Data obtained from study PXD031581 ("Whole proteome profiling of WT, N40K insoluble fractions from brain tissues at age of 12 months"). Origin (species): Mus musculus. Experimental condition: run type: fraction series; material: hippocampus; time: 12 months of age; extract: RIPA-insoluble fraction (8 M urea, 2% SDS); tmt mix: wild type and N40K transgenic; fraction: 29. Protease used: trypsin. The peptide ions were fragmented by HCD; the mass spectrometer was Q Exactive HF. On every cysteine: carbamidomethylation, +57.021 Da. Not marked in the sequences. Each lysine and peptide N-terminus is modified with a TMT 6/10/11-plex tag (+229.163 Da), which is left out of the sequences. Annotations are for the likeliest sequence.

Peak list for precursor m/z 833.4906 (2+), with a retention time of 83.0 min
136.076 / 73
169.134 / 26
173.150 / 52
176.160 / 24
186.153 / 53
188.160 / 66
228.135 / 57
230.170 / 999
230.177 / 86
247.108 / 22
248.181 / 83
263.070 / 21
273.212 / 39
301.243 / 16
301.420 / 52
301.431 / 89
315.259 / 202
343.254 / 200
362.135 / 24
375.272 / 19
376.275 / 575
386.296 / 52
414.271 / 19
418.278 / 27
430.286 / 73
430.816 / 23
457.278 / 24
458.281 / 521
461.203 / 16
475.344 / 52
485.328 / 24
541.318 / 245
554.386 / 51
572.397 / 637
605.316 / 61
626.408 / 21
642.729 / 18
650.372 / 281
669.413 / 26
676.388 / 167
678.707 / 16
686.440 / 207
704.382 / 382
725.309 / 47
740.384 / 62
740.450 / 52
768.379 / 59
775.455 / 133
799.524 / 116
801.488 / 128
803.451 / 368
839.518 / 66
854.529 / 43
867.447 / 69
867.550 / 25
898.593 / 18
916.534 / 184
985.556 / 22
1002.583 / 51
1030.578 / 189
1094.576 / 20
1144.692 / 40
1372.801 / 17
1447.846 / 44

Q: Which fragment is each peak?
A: y1+ +K 376.275, y2+ +V 475.344, y3+ +P 572.397, y4+ +N 686.440, y5+ +L 799.524, y6+ +V 898.593, b1+ +L 343.254, b2+ +D 458.281, b3+ +M[Oxidation] 605.316, b4+ +Y 768.379, b5+ +V 867.447, b7+ +LN 1094.576, y3-H2O+ 554.386, y4-NH3+ 669.413, y8-CH4SO+ 1144.692, b3-CH4SO+ 541.318, b4-CH4SO+ 704.382, b5-CH4SO+ 803.451, b6-CH4SO+ 916.534, b7-CH4SO+ 1030.578, a1+ 315.259, a2+ 430.286, a4+ 740.384, p-CH4SO++ 801.488, imm Y 136.076, whole tag 230.170

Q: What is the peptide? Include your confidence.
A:
1) LDM[Oxidation]YVLNPVK, secure

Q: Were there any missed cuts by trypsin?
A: Count: 0.

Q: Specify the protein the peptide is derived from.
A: Microtubule-associated protein 1A (Map1a, Q9QYR6), residues 198 to 207.